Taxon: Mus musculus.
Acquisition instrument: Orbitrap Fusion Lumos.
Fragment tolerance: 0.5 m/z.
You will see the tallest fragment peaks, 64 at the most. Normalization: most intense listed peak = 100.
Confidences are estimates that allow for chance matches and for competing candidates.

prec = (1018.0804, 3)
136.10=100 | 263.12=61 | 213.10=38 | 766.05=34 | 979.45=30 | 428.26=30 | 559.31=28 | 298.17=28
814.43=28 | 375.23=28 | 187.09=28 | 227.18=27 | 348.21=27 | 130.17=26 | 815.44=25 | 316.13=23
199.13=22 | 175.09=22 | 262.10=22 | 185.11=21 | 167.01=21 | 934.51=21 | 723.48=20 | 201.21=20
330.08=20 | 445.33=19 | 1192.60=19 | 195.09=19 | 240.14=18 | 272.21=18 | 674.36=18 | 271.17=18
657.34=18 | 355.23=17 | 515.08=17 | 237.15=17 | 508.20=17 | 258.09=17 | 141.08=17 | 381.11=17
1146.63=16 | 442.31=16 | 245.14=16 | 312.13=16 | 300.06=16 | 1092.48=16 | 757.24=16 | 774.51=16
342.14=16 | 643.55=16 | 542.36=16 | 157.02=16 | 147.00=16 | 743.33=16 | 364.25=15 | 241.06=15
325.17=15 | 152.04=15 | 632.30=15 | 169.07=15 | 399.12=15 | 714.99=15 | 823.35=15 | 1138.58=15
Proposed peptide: no reliable match